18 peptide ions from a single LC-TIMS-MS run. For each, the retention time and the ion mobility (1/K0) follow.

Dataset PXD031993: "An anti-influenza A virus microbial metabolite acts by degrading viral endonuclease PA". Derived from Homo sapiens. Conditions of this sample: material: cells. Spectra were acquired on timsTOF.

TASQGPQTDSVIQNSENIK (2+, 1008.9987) RT 27.7 min; 1/K0 = 1.157
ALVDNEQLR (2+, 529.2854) RT 21.6 min; 1/K0 = 0.873
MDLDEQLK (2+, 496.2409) RT 29.0 min; 1/K0 = 0.852
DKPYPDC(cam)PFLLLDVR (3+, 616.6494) RT 74.7 min; 1/K0 = 0.836
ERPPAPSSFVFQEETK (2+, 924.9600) RT 40.0 min; 1/K0 = 1.137
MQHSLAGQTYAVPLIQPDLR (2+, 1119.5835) RT 58.6 min; 1/K0 = 1.282
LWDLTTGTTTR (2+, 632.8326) RT 45.0 min; 1/K0 = 0.947
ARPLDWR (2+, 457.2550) RT 18.6 min; 1/K0 = 0.832
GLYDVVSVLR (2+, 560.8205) RT 66.7 min; 1/K0 = 0.885
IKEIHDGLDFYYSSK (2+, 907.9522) RT 37.2 min; 1/K0 = 1.130
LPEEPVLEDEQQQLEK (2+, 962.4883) RT 46.6 min; 1/K0 = 1.142
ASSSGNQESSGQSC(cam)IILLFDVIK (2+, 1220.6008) RT 85.9 min; 1/K0 = 1.284
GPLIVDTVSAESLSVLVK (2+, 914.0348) RT 81.5 min; 1/K0 = 1.156
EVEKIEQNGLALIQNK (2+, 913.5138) RT 67.4 min; 1/K0 = 1.150
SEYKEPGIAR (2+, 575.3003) RT 10.8 min; 1/K0 = 0.898
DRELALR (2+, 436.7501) RT 13.7 min; 1/K0 = 0.800
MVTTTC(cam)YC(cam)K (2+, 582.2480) RT 13.0 min; 1/K0 = 0.900
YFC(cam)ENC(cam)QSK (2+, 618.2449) RT 10.1 min; 1/K0 = 0.927